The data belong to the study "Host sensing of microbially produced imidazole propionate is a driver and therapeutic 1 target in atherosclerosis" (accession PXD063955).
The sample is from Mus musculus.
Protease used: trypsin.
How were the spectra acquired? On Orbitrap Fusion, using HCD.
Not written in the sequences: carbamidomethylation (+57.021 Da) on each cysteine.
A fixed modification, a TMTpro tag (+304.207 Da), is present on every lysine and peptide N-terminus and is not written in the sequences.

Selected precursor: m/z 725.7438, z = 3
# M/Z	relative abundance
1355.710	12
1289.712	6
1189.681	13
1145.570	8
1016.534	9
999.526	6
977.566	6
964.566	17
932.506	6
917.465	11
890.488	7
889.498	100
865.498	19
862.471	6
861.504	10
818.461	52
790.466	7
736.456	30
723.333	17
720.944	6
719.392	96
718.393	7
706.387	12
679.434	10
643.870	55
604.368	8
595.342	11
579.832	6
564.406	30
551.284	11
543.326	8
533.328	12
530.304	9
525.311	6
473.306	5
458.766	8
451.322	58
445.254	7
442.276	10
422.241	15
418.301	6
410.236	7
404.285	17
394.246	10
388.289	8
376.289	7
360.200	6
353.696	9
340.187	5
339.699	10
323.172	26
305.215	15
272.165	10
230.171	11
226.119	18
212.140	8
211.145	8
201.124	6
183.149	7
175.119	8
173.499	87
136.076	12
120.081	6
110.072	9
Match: VEADVAPPQVQ(+0.98)GDLK
Probability correct: 99%
PTMs: deamidation on Q11
Monoisotopic mass: 2174.2080 Da
Error: +0.7 ppm
Intensity explained: 61%
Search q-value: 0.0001
Neutral mass: 2174.210 Da
Residues whose order the peaks leave open: P8-Q9
Peak assignments: 226.12 = int. PQ, 305.22 = tag ion, 323.17 = int. PPQ, 376.29 = a1, 404.29 = b1, 422.24 = int. PPQV, 451.32 = y1, 533.33 = b2, 551.28 = int. PPQVQ(+0.98), 564.41 = y2, 595.34 = y8^2, 604.37 = b3, 643.87 = y9^2, 679.43 = y3, 719.39 = b4, 736.46 = y4, 790.47 = a5, 818.46 = b5, 861.50 = a6, 865.50 = y5, 889.50 = b6, 964.57 = y6, 1189.68 = y8